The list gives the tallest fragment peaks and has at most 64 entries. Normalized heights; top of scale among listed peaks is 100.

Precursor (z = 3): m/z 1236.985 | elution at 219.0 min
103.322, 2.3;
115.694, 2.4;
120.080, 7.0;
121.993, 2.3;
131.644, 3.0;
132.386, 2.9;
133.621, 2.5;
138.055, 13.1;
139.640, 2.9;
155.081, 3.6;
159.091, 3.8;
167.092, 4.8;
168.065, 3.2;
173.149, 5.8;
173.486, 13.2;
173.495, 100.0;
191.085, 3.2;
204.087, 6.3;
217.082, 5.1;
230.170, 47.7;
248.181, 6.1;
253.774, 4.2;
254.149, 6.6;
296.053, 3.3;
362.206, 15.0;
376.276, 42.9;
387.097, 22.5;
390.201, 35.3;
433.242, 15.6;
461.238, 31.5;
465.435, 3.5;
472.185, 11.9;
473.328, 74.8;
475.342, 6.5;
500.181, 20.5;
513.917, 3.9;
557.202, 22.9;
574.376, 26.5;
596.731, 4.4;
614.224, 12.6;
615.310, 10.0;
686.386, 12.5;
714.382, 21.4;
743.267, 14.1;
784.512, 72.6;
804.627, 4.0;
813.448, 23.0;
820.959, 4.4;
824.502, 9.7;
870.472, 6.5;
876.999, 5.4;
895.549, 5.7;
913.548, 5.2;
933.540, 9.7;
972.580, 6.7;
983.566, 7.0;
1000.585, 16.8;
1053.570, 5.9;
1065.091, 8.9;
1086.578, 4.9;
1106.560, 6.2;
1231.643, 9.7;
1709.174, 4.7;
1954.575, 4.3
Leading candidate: [+229.1629]-C[+57.0215]APGVVGPAEADIDFDIIK[+229.1629]NDNDTFTVK[+229.1629] - probable
Elemental formula: C156[13C]12H265N36[15N]3O52S | Theoretical neutral mass: 3707.9325 Da | Intensity explained: 35% | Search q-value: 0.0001 | Measured neutral mass: 3707.933 Da | Order taken from the database: P3-G4, P8-D16, I18-D21, N22-D23, T24-T26
Annotation: 376.276 y1+, 475.342 y2+, 824.502 y5+, 1053.570 y7+, 876.999 y11++, 933.540 y12++, 390.201 b1+, 461.238 b2+, 615.310 b4+, 714.382 b5+, 813.448 b6+, 870.472 b7+, 362.206 a1+, 433.242 a2+, 686.386 a5+, 254.149 internal PGV, 120.080 imm F, 230.170 tag ion

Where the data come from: Sample origin: Sus scrofa domesticus. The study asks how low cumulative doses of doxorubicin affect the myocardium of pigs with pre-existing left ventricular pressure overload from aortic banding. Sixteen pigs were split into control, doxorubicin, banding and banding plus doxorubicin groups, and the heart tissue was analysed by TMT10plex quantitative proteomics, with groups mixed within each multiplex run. The sample: strain: Large White; material: myocardial tissue. For digestion, trypsin was used. Instrument: Orbitrap Fusion, HCD.